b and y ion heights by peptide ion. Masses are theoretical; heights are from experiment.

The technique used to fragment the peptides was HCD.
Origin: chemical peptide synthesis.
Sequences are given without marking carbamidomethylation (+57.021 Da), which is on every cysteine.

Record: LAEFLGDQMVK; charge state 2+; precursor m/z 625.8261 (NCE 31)
147.113	190	y1+
185.128	709	b2+
246.181	80	y2+
314.171	310	b3+
377.222	70	y3+
395.710	50	y7++
461.239	110	b4+
469.244	20	y8++
505.280	140	y4+
574.324	10	b5+
620.307	100	y5+
677.329	999	y6+
790.413	639	y7+
937.481	500	y8+
1066.524	440	y9+
1137.561	220	y10+

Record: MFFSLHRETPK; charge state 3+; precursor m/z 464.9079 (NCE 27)
244.166	100	y2+
279.116	80	b2+
345.213	20	y3+
382.183	10	b6++
384.212	30	y6++
440.754	40	y7++
484.270	180	y8++
557.804	999	y9++
630.357	20	y5+
631.338	799	y10++
767.416	30	y6+
967.532	20	y8+

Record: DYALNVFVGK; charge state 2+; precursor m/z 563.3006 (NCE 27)
147.113	20	y1+
204.134	200	y2+
279.098	689	b2+
303.203	120	y3+
350.135	450	b3+
388.737	10	y7++
424.255	10	y8++
450.271	190	y4+
463.219	40	b4+
505.787	20	y9++
549.340	110	y5+
577.262	20	b5+
663.382	500	y6+
676.330	30	b6+
776.466	569	y7+
823.398	10	b7+
847.504	999	y8+

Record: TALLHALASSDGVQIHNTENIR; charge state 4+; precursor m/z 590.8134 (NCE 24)
173.092	423	b2+
286.176	77	b3+
304.182	38	b6++
375.532	38	y9+++
396.242	38	b8++
442.223	77	y7++
465.904	38	y12+++
494.915	77	y13+++
498.765	115	y8++
523.925	115	y14+++
562.794	154	y9++
569.299	77	b12++
585.299	154	y16+++
607.356	115	b6+
612.328	77	y10++
640.839	461	y11++
654.664	192	y18+++
692.359	192	y19+++
698.352	538	y12++
720.440	115	b7+
730.054	999	y20+++
741.868	423	y13++
746.379	115	y6+
753.733	230	y21+++
785.384	538	y14++
791.477	230	b8+
820.903	346	y15++
877.445	154	y16++
883.438	115	y7+
912.964	77	y17++
1137.590	38	b12+

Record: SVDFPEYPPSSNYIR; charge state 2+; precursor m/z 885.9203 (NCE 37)
175.119	80	y1+
187.108	240	b2+
288.203	20	y2+
302.135	420	b3+
418.717	60	y7++
451.266	20	y3+
467.243	160	y8++
565.309	20	y4+
652.341	30	y5+
739.373	40	y6+
836.426	240	y7+
933.479	999	y8+
1096.542	230	y9+
1225.585	90	y10+
1322.638	410	y11+
1469.706	20	y12+

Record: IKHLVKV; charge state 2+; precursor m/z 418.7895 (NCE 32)
118.086	270	y1+
242.186	330	b2+
246.181	649	y2+
298.200	609	y5++
345.250	300	y3+
360.250	300	b6++
362.247	280	y6++
379.245	260	b3+
458.334	260	y4+
492.329	320	b4+
591.398	350	b5+
595.393	999	y5+
719.493	40	b6+
723.488	190	y6+

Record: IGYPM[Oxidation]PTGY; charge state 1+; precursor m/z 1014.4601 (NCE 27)
334.176	30	b3+
340.150	10	y3+
431.229	40	b4+
437.203	549	y4+
578.264	300	b5+
584.238	40	y5+
675.317	20	b6+
681.291	999	y6+
776.365	50	b7+
833.386	40	b8+
844.355	130	y7+
901.376	20	y8+